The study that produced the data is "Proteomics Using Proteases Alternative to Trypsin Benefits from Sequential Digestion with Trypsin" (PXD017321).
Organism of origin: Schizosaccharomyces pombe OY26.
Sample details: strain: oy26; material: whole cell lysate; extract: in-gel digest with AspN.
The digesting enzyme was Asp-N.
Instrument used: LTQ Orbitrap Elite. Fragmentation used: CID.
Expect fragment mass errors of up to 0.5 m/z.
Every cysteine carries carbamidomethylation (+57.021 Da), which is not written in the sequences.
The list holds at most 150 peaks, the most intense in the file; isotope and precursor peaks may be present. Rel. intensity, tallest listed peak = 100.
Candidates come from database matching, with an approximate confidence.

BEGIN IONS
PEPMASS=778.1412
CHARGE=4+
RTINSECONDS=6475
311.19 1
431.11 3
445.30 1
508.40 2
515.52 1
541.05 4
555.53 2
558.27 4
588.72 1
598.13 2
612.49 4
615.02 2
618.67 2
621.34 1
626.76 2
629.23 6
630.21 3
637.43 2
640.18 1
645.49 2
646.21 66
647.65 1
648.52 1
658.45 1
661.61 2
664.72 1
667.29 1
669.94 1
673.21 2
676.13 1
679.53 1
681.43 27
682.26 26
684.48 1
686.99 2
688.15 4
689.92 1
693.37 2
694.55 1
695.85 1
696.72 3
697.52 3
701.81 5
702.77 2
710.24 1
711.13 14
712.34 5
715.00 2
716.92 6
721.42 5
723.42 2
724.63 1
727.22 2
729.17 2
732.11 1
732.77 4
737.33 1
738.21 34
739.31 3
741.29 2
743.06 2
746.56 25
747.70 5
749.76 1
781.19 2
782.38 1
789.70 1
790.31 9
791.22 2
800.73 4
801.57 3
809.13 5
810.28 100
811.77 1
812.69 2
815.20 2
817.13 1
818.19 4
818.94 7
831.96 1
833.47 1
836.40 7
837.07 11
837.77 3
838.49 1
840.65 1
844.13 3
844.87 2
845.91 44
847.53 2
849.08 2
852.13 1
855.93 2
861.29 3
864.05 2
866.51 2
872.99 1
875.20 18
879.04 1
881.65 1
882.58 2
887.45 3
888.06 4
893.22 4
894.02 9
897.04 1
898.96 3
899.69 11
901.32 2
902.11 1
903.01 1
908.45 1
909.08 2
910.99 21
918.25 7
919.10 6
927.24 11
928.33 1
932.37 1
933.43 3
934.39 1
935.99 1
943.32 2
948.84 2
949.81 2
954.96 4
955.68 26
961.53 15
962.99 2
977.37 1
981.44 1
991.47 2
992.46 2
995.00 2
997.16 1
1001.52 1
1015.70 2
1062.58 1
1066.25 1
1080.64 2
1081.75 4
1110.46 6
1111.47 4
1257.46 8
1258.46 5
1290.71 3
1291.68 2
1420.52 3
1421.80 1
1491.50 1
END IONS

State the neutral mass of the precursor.
Computed: 3108.536 Da. Method: (m/z − 1.00728) × 4.

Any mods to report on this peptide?
None to report.

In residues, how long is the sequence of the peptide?
Residue count: 27.

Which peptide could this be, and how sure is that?
1) DLWNEEHGEFYASGIAPIFSPLKARVY, probability 99%

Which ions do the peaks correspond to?
y11++ (646.21), y12++ (681.43), b11++ (711.13), y13++ (738.21), b12++ (746.56), b13++ (790.31), y15++ (810.28), y16++ (845.91), b15++ (875.20), y17++ (927.24), y8 (933.43), y8 iso1 (934.39), y25+++ (961.53), y9 (1080.64), b9 (1110.46), b9 iso1 (1111.47), b10 (1257.46), b10 iso1 (1258.46), y11 (1290.71), y11 iso1 (1291.68), b11 (1420.52)